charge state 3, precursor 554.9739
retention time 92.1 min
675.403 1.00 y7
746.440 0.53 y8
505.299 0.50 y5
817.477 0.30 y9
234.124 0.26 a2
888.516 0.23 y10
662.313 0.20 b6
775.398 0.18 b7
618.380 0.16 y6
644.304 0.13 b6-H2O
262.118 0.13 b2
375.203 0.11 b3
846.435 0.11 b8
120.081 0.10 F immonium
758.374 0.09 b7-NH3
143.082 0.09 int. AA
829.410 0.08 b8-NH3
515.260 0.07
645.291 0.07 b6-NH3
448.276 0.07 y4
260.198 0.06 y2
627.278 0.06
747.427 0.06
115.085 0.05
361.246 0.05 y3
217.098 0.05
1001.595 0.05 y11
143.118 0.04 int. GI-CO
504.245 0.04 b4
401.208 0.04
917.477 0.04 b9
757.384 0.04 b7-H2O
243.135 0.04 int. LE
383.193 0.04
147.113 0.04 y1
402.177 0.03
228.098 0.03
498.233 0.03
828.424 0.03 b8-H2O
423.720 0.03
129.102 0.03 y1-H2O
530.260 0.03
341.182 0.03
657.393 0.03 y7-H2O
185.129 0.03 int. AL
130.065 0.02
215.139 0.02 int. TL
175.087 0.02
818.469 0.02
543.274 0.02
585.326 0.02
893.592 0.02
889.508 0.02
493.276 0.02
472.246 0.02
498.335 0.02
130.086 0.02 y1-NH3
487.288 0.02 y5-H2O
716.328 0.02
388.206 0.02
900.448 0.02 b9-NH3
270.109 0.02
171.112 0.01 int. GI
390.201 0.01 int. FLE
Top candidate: NFLESALAAAGIGSTLK
Certainty: high
Other candidates: none close
Mods: none
Formula: C74H123N19O24
Backbone bonds with an ion: 14 of 16
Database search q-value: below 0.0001
From protein: Uncharacterized protein (SMACR_04299, A0A8S9A4A4)
Taxon: Sordaria macrospora

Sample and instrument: The sample under study is from Sordaria macrospora. Recorded for this sample: strain: R19027 (wild type); genotype: wild type; genome: PRJNA391581; material: mycelium; time: 7 days; medium: BMM liquid medium; method: trypsin digestion, pH 8. Proteins were proteolysed with trypsin.